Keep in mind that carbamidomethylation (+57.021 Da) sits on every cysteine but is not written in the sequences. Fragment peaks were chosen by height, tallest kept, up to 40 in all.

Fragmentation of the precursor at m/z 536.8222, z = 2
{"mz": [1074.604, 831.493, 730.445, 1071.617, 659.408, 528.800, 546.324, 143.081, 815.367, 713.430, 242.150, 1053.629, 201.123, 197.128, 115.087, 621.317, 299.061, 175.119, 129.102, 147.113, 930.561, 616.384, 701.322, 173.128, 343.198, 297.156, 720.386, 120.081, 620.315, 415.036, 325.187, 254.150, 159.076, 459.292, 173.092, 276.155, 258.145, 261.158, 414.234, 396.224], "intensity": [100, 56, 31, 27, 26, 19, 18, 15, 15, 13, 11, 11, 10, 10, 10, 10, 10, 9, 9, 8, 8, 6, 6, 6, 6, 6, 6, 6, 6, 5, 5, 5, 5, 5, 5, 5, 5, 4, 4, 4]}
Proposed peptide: AAVTALSAAAVK
Reliability: 99%
Alternatives: none close
Mods: none; Elemental formula: C47H85N13O15; Error: +1.0 ppm; Cleavages seen: 7 of 11; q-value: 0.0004; Order not fixed by the main ion series: A8-V11
Peak identities: [(115.087, "a2"), (129.102, "y1-18"), (143.081, "b2"), (147.113, "y1"), (159.076, "internal SA"), (173.092, "internal TA"), (173.128, "internal VT-28"), (201.123, "internal VT"), (242.150, "b3"), (325.187, "b4-18"), (343.198, "b4"), (396.224, "b5-18"), (414.234, "b5"), (459.292, "y5"), (546.324, "y6"), (659.408, "y7"), (730.445, "y8"), (831.493, "y9"), (930.561, "y10")]

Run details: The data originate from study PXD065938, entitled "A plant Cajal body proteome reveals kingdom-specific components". The sample is from Nicotiana benthamiana. Recorded for this sample: material: leaf nuclear fractions and isolated Cajal bodies; extract: fluorescence-activated sorted nuclei and particles, crosslink reversed; method: label-free, Orbitrap Exploris 480, top20 HCD; pooled peak list. Proteins were proteolysed with trypsin. Note that fragments of known charge are reported as if singly charged.